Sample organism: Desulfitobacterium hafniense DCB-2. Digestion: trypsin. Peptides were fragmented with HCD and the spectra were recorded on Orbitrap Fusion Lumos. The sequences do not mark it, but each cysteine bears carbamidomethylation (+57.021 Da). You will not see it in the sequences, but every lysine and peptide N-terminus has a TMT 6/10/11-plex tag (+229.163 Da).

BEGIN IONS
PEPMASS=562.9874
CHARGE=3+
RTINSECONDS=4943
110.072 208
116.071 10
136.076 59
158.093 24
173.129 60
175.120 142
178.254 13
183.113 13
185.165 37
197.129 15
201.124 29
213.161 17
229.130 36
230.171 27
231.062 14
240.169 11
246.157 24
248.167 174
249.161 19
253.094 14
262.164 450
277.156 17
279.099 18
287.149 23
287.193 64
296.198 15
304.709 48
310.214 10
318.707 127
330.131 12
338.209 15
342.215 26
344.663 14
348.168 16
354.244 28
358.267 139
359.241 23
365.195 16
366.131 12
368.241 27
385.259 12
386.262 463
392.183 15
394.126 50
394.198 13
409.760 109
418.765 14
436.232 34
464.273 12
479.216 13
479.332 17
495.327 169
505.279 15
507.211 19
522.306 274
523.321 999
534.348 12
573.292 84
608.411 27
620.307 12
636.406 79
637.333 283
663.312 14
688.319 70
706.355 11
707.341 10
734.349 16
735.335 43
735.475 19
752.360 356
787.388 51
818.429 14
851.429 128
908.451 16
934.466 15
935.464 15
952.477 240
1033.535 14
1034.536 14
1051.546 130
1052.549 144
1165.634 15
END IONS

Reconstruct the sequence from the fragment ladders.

The precursor sits at m/z 562.9874 with charge 3+, so the neutral mass is 1685.940 Da.

In the y series, reading runs from the C-terminus and begins at water plus a proton (19.018):
y1 175.120: +156.102 = R
y2 246.157: +71.037 = A
y3 359.241: +113.084 = L/I
y4 522.306: +163.065 = Y
y5 637.333: +115.027 = D
y6 752.360: +115.027 = tentatively D
y7 851.429: +99.069 = V
y8 952.477: +101.048 = T
y9 1051.546: +99.069 = V
From the final y ion to the whole peptide (MH+): 635.40 = an open gap

b ions: N-terminus first, starting mass one proton (1.007):
b1 287.193: +286.186 = G with the terminal +229.16
b2 386.262: +99.069 = V
b3 523.321: +137.059 = H
b4 636.406: +113.085 = L/I
b5 735.475: +99.069 = V

From these steps alone: GVHLVTV<115.027>DYLAR. Mass does not tell L from I, so L stands for either.

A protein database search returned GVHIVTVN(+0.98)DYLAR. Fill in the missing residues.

115.027 = N(+0.98) (calculated 115.027)
Calculated mass 1685.930 Da; observed 1685.940 Da.

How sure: high
Annotation: 110.072 immonium H; 136.076 immonium Y; 158.093 y1-NH3; 173.129 int VT-CO; 175.120 y1; 183.113 int VT-H2O; 185.165 int IV-CO; 201.124 int VT; 213.161 int IV; 229.130 y2-NH3; 230.171 intact tag; 231.062 int N(+0.98)D; 246.157 y2; 249.161 int YL-CO; 262.164 b3^2; 277.156 int YL; 279.099 int DY; 287.193 b1; 318.707 b4^2; 330.131 int VN(+0.98)D; 342.215 y3-NH3; 358.267 a2; 359.241 y3; 368.241 b5^2; 386.262 b2; 392.183 int DYL; 394.126 int N(+0.98)DY; 409.760 b6-H2O^2; 418.765 b6^2; 495.327 a3; 505.279 y4-NH3; 507.211 int N(+0.98)DYL; 522.306 y4; 523.321 b3; 608.411 a4; 620.307 y5-NH3; 636.406 b4; 637.333 y5; 734.349 y6-H2O; 735.335 y6-NH3; 735.475 b5; 752.360 y6; 851.429 y7; 934.466 y8-H2O; 935.464 y8-H2O isotope; 952.477 y8; 1033.535 y9-H2O; 1034.536 y9-H2O isotope; 1051.546 y9; 1052.549 y9 isotope